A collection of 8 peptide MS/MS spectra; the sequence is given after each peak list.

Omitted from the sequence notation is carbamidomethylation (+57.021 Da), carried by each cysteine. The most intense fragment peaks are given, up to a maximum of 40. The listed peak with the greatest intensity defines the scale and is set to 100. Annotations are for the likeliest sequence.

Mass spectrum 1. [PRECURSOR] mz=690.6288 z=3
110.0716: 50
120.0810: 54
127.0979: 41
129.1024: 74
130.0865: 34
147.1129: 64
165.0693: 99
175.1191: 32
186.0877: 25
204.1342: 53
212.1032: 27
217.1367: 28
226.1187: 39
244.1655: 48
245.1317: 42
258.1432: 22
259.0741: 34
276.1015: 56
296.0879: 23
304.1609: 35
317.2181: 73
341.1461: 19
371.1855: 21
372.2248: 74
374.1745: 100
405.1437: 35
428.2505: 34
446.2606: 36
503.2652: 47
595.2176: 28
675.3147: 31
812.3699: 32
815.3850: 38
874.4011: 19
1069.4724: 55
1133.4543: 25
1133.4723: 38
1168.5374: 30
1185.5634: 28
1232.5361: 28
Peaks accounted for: y(1) 147.11; y(3) 372.22; y(4) 503.27; y(6) 675.31; y(7) 812.37; y(10) 1133.47; y(11) 1232.54; b(2) 276.10; b(3) 405.14; y(1)-18 129.10; y(1)-17 130.09; y(2)-17 258.14; y(10)-64 1069.47; y(11)-64 1168.54; b(2)-64 212.10; b(2)-17 259.07; b(3)-64 341.15; imm. H 110.07; imm. F 120.08
Leading candidate: M(ox)QEANFTVSSM(ox)HGDMPQK 99%

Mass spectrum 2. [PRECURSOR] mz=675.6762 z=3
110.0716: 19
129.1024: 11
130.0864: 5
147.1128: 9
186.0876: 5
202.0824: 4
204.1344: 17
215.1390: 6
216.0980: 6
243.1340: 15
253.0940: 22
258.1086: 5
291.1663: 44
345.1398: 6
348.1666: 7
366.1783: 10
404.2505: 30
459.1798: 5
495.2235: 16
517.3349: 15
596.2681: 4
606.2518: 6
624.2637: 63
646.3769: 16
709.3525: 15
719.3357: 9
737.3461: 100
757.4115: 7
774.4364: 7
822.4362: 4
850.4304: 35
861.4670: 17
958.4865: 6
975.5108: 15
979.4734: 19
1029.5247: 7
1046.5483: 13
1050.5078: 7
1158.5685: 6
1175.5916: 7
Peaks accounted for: y(1) 147.11; y(2) 204.13; y(3) 291.17; y(4) 404.25; y(5) 517.33; y(6) 646.38; y(7) 774.44; y(8) 861.47; y(9) 975.51; y(10) 1046.55; y(11) 1175.59; b(2) 253.09; b(3) 366.18; b(4) 495.22; b(5) 624.26; b(6) 737.35; b(7) 850.43; b(8) 979.47; b(9) 1050.51; y(1)-18 129.10; y(1)-17 130.09; y(7)-17 757.41; y(9)-17 958.49; y(10)-17 1029.52; y(11)-17 1158.57; b(3)-18 348.17; b(5)-18 606.25; b(6)-18 719.34; a(5) 596.27; a(6) 709.35; a(7) 822.44; int. AN 186.09; int. NS 202.08; int. LE-28 215.14; int. SQ 216.10; int. LE 243.13; int. QE 258.11; int. SQE 345.14; imm. H 110.07
Leading candidate: HDLEELLEANSQEILSGK 99%

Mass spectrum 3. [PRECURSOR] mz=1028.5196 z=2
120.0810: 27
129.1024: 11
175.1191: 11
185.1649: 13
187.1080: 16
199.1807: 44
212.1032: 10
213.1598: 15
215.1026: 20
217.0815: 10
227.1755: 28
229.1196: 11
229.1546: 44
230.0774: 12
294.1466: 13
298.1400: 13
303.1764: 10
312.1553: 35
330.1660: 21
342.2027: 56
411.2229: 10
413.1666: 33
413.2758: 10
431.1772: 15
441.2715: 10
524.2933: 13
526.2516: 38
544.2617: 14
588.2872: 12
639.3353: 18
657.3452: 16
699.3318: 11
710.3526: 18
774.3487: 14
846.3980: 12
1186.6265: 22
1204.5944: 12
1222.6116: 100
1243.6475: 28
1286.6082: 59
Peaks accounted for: y(2) 294.15; y(4) 588.29; y(6) 774.35; y(11) 1286.61; b(2) 227.18; b(3) 342.20; b(4) 441.27; b(6) 657.35; y(1)-18 129.10; y(6)-64 710.35; y(11)-64 1222.61; b(6)-18 639.34; a(2) 199.18; a(4) 413.28; int. DTI-18 312.16; int. DTI 330.17; int. DVDT 431.18; imm. F 120.08
Leading candidate: LIDVDTIPSSLQGEFFM(ox)K 90%

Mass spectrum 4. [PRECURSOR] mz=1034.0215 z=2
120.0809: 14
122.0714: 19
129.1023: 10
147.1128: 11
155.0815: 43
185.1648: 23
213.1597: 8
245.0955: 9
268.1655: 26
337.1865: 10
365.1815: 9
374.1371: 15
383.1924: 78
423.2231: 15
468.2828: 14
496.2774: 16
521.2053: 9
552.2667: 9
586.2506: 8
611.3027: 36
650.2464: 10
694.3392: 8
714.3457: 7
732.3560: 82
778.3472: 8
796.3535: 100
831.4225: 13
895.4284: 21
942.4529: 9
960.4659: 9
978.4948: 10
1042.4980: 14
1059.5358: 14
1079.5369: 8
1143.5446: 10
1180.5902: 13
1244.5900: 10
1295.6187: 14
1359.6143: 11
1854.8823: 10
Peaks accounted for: y(1) 147.11; y(3) 423.22; y(4) 552.27; y(6) 796.35; y(7) 895.43; y(8) 1042.50; y(9) 1143.54; y(10) 1244.59; y(11) 1359.61; y(16) 1854.88; b(2) 213.16; y(1)-18 129.10; y(6)-64 732.36; y(6)-18 778.35; y(7)-64 831.42; y(8)-64 978.49; y(9)-64 1079.54; y(10)-64 1180.59; y(11)-64 1295.62; a(2) 185.16; int. IPG 268.17; int. PM(ox)E 374.14; int. PGLD 383.19; int. PGLDL 496.28; int. PM(ox)EF 521.21; int. PGLDLD 611.30; int. PM(ox)EFE 650.25; imm. F 120.08
Leading candidate: VIPGLDLDTTFVPM(ox)EFEK 99%

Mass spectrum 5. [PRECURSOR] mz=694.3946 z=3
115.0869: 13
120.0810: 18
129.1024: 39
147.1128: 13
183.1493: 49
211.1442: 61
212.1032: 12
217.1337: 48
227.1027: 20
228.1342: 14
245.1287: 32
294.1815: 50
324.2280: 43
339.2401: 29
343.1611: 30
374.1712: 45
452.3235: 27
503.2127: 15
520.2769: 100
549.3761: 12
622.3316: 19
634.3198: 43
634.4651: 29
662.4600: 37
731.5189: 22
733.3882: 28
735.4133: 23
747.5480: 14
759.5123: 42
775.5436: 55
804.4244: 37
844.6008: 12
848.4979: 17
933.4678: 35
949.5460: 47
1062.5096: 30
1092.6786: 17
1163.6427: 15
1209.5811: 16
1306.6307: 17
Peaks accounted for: y(1) 147.11; y(2) 294.18; y(4) 520.28; y(5) 634.32; y(6) 733.39; y(7) 804.42; y(8) 933.47; y(9) 1062.51; y(10) 1209.58; y(11) 1306.63; b(2) 211.14; b(3) 324.23; b(4) 452.32; b(5) 549.38; b(6) 662.46; b(7) 775.54; y(1)-18 129.10; a(2) 183.15; a(6) 634.47; a(7) 747.55; int. NP 212.10; int. PF-28 217.13; int. PE 227.10; int. PF 245.13; int. PLK 339.24; int. PFE 374.17; int. PFEE 503.21; imm. F 120.08
Leading candidate: LPLKPILPFEEAVNPEFK 99%

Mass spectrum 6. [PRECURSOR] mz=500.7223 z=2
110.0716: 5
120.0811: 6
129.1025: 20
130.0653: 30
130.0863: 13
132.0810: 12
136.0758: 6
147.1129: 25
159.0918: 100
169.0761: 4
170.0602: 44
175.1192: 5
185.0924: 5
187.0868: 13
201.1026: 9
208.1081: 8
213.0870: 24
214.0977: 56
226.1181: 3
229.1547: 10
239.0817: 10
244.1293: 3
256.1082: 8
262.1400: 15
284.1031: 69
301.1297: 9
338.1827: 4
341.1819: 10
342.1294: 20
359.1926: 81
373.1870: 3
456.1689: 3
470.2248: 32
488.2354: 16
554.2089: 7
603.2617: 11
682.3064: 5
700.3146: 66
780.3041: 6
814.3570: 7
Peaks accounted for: y(1) 147.11; y(2) 262.14; y(3) 359.19; y(4) 488.24; y(5) 603.26; y(6) 700.31; y(7) 814.36; b(2) 301.13; y(1)-18 129.10; y(1)-17 130.09; y(2)-18 244.13; y(3)-18 341.18; y(4)-18 470.22; y(6)-18 682.31; b(2)-17 284.10; int. PD-28 185.09; int. PD 213.09; int. PDE 342.13; int. PDEPD 554.21; imm. W 159.09
Leading candidate: WNPDEPDK 99%

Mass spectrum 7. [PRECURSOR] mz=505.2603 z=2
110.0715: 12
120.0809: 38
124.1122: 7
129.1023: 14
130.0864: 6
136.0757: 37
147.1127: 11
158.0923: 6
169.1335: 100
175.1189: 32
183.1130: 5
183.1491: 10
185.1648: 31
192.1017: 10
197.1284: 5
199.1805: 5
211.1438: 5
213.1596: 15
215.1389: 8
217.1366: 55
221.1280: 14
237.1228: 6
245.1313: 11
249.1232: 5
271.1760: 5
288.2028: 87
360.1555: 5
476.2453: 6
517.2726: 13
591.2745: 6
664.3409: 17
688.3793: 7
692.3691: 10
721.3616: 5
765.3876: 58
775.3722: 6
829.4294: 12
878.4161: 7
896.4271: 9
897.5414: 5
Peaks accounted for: y(1) 175.12; y(2) 288.20; y(4) 517.27; y(5) 664.34; y(6) 765.39; y(7) 896.43; b(2) 245.13; y(1)-17 158.09; y(2)-17 271.18; y(7)-18 878.42; a(2) 217.14; int. TF-28 221.13; int. TF 249.12; imm. F 120.08
Leading candidate: LMTFNDLR 99%

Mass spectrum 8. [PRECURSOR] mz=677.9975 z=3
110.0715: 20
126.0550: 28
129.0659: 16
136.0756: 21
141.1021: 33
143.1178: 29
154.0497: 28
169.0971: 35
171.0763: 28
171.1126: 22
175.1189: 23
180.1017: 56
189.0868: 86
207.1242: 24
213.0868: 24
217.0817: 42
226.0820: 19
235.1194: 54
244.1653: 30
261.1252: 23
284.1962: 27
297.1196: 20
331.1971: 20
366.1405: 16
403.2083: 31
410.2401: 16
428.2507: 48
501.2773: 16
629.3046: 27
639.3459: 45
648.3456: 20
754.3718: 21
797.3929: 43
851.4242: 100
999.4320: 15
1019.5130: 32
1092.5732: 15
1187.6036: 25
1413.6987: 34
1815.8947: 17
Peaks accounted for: y(1) 175.12; y(5) 639.35; y(6) 754.37; y(7) 851.42; y(9) 1019.51; y(11) 1187.60; y(13) 1413.70; y(17) 1815.89; b(2) 217.08; a(2) 189.09; int. PAPH 403.21; int. PAPHPE 629.30; imm. H 110.07; imm. Y 136.08
Leading candidate: SEPAPHPEPAPAPDLTYSR 90%

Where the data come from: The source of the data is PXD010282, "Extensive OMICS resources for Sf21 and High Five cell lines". Species in the dataset: Spodoptera frugiperda and Trichoplusia ni. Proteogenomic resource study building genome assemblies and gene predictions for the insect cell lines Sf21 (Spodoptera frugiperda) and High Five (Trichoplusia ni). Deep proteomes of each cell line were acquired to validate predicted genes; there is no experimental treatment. Digestion protease: trypsin. Fragments with a clear isotope pattern were recalculated as singly charged ions.